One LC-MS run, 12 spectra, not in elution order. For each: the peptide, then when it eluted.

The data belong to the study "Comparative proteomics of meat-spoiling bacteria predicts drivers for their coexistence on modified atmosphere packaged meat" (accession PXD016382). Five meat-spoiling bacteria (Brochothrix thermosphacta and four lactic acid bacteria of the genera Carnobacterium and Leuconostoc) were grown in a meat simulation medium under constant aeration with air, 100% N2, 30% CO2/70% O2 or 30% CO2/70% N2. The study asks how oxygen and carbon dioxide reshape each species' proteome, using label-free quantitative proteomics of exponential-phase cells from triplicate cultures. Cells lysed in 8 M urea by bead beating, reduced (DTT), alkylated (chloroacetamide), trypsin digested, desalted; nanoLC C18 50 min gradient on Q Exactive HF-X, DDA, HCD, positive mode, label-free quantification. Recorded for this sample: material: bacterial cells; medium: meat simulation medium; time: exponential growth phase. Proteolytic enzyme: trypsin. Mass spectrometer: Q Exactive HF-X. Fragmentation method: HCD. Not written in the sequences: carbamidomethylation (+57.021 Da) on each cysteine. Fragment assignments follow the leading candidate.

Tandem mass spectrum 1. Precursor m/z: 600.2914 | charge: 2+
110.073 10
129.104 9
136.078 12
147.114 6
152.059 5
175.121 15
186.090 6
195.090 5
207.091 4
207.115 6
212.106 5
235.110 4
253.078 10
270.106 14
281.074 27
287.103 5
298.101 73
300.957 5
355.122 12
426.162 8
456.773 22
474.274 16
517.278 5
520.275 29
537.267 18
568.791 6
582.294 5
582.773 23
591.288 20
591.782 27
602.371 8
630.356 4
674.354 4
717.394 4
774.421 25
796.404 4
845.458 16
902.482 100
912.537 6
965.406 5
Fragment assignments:
175.121 y1
517.278 y4
717.394 y6
774.421 y7
845.458 y8
902.482 y9
520.275 y10(2+)
298.101 b2
355.122 b3
426.162 b4
270.106 a2
591.288 p-H2O(2+)
591.782 p-NH3(2+)
186.090 internal GAG
195.090 internal HG
110.073 imm H
Leading candidate: CHGAGSINVER
Estimated probability: 99%
Recorded at 26.3 min

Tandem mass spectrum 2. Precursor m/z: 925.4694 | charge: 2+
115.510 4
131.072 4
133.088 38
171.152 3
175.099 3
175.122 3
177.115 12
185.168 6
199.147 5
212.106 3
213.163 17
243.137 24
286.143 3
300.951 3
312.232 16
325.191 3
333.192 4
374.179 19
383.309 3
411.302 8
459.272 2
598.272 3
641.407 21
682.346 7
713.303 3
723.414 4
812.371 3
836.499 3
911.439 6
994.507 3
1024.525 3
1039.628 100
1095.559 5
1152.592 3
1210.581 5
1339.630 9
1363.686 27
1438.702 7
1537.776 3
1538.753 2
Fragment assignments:
175.122 y1
598.272 y4
713.303 y5
812.371 y6
911.439 y7
1024.525 y8
1095.559 y9
1152.592 y10
1363.686 y12
682.346 y12(2+)
243.137 b2
374.179 b3
325.191 internal LPN
Leading candidate: IEMLPNGAIVVDEYMR
Estimated probability: 90%
Likely interfering peptide: VLVVVEDTNDFATLSAR (2+, m/z 925.00): b2 213.163, b3 312.232, y3 333.192, b4 411.302, y9 994.507, y11 1210.581, y12 1339.630, y13 1438.702, y14 1537.776
Recorded at 58.5 min

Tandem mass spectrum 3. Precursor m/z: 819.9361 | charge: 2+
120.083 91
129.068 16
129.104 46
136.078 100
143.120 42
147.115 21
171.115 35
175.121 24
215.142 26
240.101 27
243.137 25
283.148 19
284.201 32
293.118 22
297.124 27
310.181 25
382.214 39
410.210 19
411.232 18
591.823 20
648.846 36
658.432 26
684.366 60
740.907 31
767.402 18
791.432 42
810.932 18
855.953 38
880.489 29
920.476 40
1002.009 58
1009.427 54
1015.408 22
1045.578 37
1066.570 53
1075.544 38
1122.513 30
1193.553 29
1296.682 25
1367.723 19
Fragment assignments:
147.115 y1
310.181 y2
411.232 y3
767.402 y6
880.489 y7
1066.570 y8
243.137 b2
129.104 y1-H2O
215.142 a2
810.932 p-H2O(2+)
136.078 imm Y
Leading candidate: LEDSKWLENLTYK
Estimated probability: 99%
Likely interfering peptide: EQGIEDNNDLFYEETLAGGHGTNDKELLR (4+, m/z 820.15): y1 175.121, y5 658.432, b9 1015.408, y9 1045.578, y12 1296.682, y13 1367.723
Recorded at 50.0 min

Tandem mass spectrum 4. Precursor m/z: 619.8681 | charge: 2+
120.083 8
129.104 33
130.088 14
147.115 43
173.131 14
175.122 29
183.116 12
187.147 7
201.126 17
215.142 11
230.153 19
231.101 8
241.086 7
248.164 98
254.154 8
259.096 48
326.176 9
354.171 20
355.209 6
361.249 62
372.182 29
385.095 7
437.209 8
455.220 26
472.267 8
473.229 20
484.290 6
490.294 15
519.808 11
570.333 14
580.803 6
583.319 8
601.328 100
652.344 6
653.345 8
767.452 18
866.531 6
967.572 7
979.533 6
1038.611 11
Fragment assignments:
147.115 y1
767.452 y6
866.531 y7
967.572 y8
484.290 y8(2+)
1038.611 y9
519.808 y9(2+)
570.333 y10(2+)
201.126 b2
979.533 b9
129.104 y1-H2O
130.088 y1-NH3
183.116 b2-H2O
254.154 b3-H2O
173.131 a2
Leading candidate: VTATVHQELIK
Estimated probability: 99%
Recorded at 33.5 min

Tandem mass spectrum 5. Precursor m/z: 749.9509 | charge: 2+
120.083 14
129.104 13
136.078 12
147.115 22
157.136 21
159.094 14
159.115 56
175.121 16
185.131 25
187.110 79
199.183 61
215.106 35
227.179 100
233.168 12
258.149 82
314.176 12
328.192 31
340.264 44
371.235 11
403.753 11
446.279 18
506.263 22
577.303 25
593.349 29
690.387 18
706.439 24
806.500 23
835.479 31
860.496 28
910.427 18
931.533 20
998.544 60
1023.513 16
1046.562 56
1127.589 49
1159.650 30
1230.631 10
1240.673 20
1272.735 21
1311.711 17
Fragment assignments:
147.115 y1
506.263 y5
577.303 y6
690.387 y7
860.496 y9
931.533 y10
1046.562 y11
1159.650 y12
1272.735 y13
227.179 b2
340.264 b3
129.104 y1-H2O
199.183 a2
Leading candidate: ILLIDAGLLAGTNSK
Estimated probability: 90%
Likely interfering peptide: SVALEYELFTAVR (2+, m/z 749.42): y1 175.121, b2 187.110, b3 258.149, b4 371.235, y4 446.279, y5 593.349, y6 706.439, y7 835.479, y8 998.544, y9 1127.589, y10 1240.673, y11 1311.711
Recorded at 59.5 min

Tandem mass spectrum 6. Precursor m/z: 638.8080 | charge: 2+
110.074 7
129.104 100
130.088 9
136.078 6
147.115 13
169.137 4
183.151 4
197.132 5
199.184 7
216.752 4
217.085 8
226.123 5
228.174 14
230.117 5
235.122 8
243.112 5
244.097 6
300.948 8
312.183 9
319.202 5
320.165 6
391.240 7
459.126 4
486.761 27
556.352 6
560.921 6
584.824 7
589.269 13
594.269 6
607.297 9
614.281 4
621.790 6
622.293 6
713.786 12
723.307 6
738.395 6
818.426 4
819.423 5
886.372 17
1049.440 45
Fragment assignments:
147.115 y1
319.202 y3
594.269 y5
723.307 y6
886.372 y7
1049.440 y8
589.269 y9(2+)
228.174 b2
391.240 b3
129.104 y1-H2O
130.088 y1-NH3
136.078 imm Y
Leading candidate: VKYYECDATK
Estimated probability: 99%
Recorded at 26.8 min

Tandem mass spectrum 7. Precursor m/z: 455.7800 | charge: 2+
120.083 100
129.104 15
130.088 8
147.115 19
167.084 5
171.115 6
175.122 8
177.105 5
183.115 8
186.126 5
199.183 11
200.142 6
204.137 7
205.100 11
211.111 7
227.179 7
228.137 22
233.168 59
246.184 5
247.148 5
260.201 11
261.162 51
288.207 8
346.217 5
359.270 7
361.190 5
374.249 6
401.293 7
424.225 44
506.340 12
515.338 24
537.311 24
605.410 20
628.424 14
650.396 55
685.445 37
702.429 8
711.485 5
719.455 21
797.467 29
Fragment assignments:
147.115 y1
204.137 y2
424.225 y4
537.311 y5
797.467 y7
261.162 b2
374.249 b3
650.396 b5
129.104 y1-H2O
130.088 y1-NH3
186.126 y2-H2O
233.168 a2
199.183 internal LI-CO
227.179 internal LI
120.083 imm F
Leading candidate: IFLIYGGK
Estimated probability: 99%
Recorded at 51.2 min

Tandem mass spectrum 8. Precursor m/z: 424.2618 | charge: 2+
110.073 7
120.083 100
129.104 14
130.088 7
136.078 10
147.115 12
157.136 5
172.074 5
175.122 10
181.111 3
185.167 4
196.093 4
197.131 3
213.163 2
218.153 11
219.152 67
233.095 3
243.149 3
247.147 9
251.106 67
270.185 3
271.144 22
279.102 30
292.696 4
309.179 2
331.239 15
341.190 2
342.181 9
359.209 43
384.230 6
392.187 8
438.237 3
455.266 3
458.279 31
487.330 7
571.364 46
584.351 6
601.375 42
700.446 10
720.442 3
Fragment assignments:
147.115 y1
218.153 y2
331.239 y3
487.330 y5
601.375 y6
700.446 y7
247.147 b2
129.104 y1-H2O
130.088 y1-NH3
584.351 y6-NH3
219.152 a2
172.074 internal NG
185.167 internal VL-CO
213.163 internal VL
270.185 internal GVL
271.144 internal VNG
384.230 internal NGVL
120.083 imm F
Leading candidate: FVNGVLAK
Estimated probability: 99%
Recorded at 37.1 min

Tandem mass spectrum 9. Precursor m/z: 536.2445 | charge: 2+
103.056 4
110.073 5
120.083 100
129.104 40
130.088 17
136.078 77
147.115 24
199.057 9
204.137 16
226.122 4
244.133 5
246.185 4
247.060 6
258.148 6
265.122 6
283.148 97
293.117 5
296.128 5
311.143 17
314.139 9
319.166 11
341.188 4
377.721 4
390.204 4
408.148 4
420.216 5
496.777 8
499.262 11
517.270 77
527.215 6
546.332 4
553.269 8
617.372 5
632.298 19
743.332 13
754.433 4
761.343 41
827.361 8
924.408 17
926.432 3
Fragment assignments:
147.115 y1
204.137 y2
319.166 y3
420.216 y4
517.270 y5
632.298 y6
761.343 y7
924.408 y8
311.143 b2
129.104 y1-H2O
130.088 y1-NH3
499.262 y5-H2O
743.332 y7-H2O
283.148 a2
265.122 internal YE-CO
293.117 internal YE
296.128 internal DPT-H2O
314.139 internal DPT
408.148 internal YED
120.083 imm F
136.078 imm Y
Leading candidate: FYEDPTDGK
Estimated probability: 99%
Recorded at 31.3 min

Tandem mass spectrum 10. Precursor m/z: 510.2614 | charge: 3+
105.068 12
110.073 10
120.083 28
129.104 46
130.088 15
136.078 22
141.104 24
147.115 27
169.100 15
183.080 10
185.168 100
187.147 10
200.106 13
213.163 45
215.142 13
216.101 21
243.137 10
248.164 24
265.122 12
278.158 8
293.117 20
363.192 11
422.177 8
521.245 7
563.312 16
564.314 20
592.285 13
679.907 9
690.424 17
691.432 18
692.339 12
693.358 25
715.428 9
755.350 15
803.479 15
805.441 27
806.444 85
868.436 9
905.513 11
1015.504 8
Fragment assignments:
147.115 y1
278.158 y2
521.245 y4
592.285 y5
755.350 y6
868.436 y7
1015.504 y8
200.106 b2
129.104 y1-H2O
130.088 y1-NH3
183.080 b2-NH3
120.083 imm F
136.078 imm Y
Leading candidate: AQADKFLYANEMK
Estimated probability: 99%
Recorded at 39.3 min

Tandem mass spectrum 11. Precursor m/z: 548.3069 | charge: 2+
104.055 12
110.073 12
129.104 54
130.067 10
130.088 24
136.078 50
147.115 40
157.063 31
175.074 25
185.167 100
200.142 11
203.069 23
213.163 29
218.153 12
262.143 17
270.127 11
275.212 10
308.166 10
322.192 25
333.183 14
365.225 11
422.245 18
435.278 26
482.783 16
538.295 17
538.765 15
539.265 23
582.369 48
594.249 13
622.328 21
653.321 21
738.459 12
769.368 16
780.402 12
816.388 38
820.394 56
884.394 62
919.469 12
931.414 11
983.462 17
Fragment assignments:
147.115 y1
218.153 y2
582.369 y6
738.459 y8
482.783 y10(2+)
129.104 y1-H2O
130.088 y1-NH3
200.142 y2-H2O
104.055 imm M
Leading candidate: MPEGVPPAVAK
Estimated probability: 99%
Likely interfering peptide: IVDM(ox)AEGFAK (2+, m/z 548.78): b2 213.163, y3 365.225, y4 422.245, y6 622.328, y7 769.368, y8 884.394, y9 983.462
Recorded at 37.3 min

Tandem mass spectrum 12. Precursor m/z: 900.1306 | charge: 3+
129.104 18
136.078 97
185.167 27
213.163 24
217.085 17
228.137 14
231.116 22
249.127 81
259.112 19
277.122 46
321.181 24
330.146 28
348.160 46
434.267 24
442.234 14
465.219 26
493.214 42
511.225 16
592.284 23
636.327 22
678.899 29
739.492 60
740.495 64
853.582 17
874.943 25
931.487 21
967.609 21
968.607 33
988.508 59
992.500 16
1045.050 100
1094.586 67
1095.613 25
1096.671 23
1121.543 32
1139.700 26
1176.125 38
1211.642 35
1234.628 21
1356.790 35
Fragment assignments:
321.181 y3
434.267 y4
636.327 y6
992.500 y9
1121.543 y10
1234.628 y11
874.943 y15(2+)
931.487 y16(2+)
988.508 y17(2+)
1045.050 y18(2+)
1094.586 y19(2+)
1176.125 y20(2+)
1211.642 y21(2+)
277.122 b2
348.160 b3
511.225 b4
129.104 y1-H2O
259.112 b2-H2O
330.146 b3-H2O
493.214 b4-H2O
592.284 b5-H2O
249.127 a2
185.167 internal VL-CO
213.163 internal VL
228.137 internal LN
136.078 imm Y
Leading candidate: EFAYVLNIEEQKIEENLSDLSSK
Estimated probability: 99%
Recorded at 61.8 min